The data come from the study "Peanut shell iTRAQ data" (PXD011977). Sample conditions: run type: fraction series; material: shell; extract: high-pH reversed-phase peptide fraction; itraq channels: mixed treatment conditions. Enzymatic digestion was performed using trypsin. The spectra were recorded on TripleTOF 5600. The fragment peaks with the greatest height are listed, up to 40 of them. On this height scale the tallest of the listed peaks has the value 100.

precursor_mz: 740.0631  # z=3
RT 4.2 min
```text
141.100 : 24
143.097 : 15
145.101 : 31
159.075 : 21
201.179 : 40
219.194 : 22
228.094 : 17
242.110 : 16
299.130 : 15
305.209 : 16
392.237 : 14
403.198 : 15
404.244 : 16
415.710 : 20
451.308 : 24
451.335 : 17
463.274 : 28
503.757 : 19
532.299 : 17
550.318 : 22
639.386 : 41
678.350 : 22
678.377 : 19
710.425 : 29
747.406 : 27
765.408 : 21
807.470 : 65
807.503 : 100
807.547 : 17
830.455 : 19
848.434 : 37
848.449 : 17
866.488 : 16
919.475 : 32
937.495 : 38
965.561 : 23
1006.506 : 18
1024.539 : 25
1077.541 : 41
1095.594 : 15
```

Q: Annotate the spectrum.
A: 404.24: y(5)^2, 463.27: b(2), 532.30: b(3)-H2O, 550.32: b(3), 639.39: y(3), 678.38: b(4), 710.43: y(4), 747.41: b(5)-H2O, 765.41: b(5), 807.50: y(5), 848.45: b(6)-H2O, 919.48: b(7)-H2O, 937.50: b(7), 965.56: y(7), 1006.51: b(8)-H2O, 1024.54: b(8), 1077.54: b(9)-H2O

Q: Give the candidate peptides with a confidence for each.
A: (itraq8)-SASQSTASASASAPASTK(itraq8) - very strong, 99%

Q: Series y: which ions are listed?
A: y3, y4, y5 and y7.

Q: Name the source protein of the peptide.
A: Phospho-2-dehydro-3-deoxyheptonate aldolase (Ahy_A10g050833, A0A445BAL3), residues 38 to 55.

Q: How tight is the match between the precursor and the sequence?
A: The theoretical m/z is 740.0639, which gives an error of -1.1 ppm.